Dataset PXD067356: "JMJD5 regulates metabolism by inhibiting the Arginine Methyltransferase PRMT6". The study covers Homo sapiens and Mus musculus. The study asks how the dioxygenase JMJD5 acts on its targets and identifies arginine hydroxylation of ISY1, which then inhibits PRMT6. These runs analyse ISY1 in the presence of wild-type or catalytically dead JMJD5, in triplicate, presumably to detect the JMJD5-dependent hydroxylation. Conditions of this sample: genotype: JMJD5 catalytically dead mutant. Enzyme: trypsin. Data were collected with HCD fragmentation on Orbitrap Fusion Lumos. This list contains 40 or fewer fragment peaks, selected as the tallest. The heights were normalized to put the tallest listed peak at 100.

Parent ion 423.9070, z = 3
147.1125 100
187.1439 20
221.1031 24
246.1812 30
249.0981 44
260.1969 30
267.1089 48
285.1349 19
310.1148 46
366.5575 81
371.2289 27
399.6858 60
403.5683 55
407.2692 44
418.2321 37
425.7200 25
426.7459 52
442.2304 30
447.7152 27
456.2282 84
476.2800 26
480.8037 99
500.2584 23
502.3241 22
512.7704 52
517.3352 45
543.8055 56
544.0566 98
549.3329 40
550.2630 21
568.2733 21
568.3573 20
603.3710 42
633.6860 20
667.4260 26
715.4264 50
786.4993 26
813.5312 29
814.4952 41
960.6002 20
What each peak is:
147.1125,y1 +K
246.1812,y2 +V
813.5312,y7
407.2692,y7(2+)
960.6002,y8 +F
480.8037,y8(2+)
549.3329,y9(2+) +H
366.5575,y9(3+)
310.1148,b2 +(carb)-EH
399.6858,b6(2+)
456.2282,b7(2+) +L
512.7704,b8(2+) +L
447.7152,b7-NH3(2+)
418.2321,precursor-NH3(3+)
285.1349,HF internal
Top hit: (carb)-EHFGQRLLVK 0.85; alternatively another sequence or form 0.15
Modified residues: carbamylation on the N-terminus; Theoretical neutral mass: 1268.6990 Da; Mass error: +0.2 ppm; Share of listed intensity explained: 46%; Cleavages seen: 7 of 9; Neutral mass: 1268.699 Da